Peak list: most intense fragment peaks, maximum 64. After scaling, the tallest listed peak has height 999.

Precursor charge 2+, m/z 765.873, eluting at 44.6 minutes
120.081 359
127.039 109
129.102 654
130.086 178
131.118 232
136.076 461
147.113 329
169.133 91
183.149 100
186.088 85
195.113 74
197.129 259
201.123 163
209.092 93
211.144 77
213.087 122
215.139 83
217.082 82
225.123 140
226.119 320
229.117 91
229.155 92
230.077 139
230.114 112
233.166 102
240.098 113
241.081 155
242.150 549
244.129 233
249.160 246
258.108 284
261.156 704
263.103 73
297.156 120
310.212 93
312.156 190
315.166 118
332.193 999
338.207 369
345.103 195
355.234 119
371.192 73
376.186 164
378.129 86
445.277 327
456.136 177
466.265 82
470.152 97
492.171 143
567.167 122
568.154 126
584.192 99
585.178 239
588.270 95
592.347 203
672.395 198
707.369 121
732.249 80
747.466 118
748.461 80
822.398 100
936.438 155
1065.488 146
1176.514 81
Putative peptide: [Gln->pyro-Glu]-QILQENDDFIANK (confident)
Modifications: cyclisation to pyroglutamate on the N-terminus
Monoisotopic mass: 1529.7362 Da
Explained intensity: 64%
From protein: Triosephosphate isomerase (AA0117_g3524, A0A177D4S7)
Protein positions: 99-111
Precursor neutral mass: 1529.731 Da
Residues the ladder does not order: Q1-I2
Fragment annotation:
332.19,y3
261.16,y2
129.10,y1-H2O
242.15,int(LQ)
338.21,b3
120.08,immonium F
147.11,y1
445.28,y4
258.11,int(QE)
197.13,a2
244.13,y2-NH3
592.35,y5
345.10,int(NDD)
130.09,y1-NH3
376.19,int(DFI)
936.44,y8
1065.49,y9
492.17,int(NDDF)
225.12,b2
230.08,int(ND)
707.37,y6
355.23,int(ILQ)
315.17,y3-NH3
240.10,int(QE-H2O)
230.11,int(QE-CO)
822.40,y7
588.27,y10-H2O²⁺
310.21,a3
378.13,int(DDF)
186.09,int(AN)
466.27,b4
1176.51,y10-NH3
371.19,int(LQE)
263.10,int(DF)

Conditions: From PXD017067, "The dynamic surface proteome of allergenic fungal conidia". The study profiles surface-exposed and secreted proteins of allergenic fungal conidia by trypsin shaving, comparing the Aspergillus fumigatus surface proteome across growth temperatures and germination stages, and extends the comparison to Alternaria alternata, Penicillium rubens and Cladosporium herbarum. Sample conditions: organism: Alternaria alternata; material: resting conidia. Proteins were cut into peptides with trypsin. The instrument was Q Exactive.